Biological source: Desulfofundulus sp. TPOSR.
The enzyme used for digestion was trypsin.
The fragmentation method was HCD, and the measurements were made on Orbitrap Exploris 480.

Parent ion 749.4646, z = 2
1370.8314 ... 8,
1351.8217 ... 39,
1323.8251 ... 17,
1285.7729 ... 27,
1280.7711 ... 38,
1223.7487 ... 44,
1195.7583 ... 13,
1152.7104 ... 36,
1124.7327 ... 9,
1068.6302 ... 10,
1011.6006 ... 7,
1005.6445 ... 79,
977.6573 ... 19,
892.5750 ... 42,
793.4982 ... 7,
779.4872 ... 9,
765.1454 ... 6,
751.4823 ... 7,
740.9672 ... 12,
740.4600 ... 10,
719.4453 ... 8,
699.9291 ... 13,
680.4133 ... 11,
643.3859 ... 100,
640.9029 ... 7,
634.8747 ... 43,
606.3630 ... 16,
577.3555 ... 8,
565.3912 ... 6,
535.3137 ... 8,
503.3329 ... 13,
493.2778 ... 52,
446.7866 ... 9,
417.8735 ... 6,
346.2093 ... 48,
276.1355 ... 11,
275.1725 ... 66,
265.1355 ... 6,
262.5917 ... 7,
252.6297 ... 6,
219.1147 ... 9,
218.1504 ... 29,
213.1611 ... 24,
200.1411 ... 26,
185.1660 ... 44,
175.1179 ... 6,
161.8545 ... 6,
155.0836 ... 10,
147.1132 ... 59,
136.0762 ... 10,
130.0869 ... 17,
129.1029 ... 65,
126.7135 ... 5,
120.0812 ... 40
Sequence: VLPVRDVLIFAGAK
Certainty: 0.99
Mods: none; Elemental formula: C71H120N18O17; Theoretical neutral mass: 1496.9079 Da; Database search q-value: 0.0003; Neutral mass: 1496.915 Da; Termini: one end was not made by the enzyme; Stretches of unproven order: P3-R5
Assignments: 147.1132 [y1 +K] | 218.1504 [y2 +A] | 275.1725 [y3 +G] | 346.2093 [y4 +A] | 493.2778 [y5 +F] | 606.3630 [y6 +I] | 719.4453 [y7 +L] | 1285.7729 [y12] | 643.3859 [y12 2+] | 699.9291 [y13 2+ +L] | 213.1611 [b2 +VL] | 565.3912 [b5 +PVR] | 680.4133 [b6 +D] | 779.4872 [b7 +V] | 892.5750 [b8 +L] | 446.7866 [b8 2+] | 1005.6445 [b9 +I] | 503.3329 [b9 2+] | 1152.7104 [b10 +F] | 1223.7487 [b11 +A] | 1280.7711 [b12 +G] | 1351.8217 [b13 +A] | 129.1029 [y1-H2O] | 130.0869 [y1-NH3] | 200.1411 [y2-H2O] | 634.8747 [y12-NH3 2+] | 185.1660 [a2] | 751.4823 [a7] | 977.6573 [a9] | 1195.7583 [a11] | 1323.8251 [a13] | 740.4600 [parent-H2O 2+] | 219.1147 [internal-FA] | 276.1355 [internal-FAG] | 120.0812 [immonium F] | 740.9672 [parent-H2O 2+ isotope]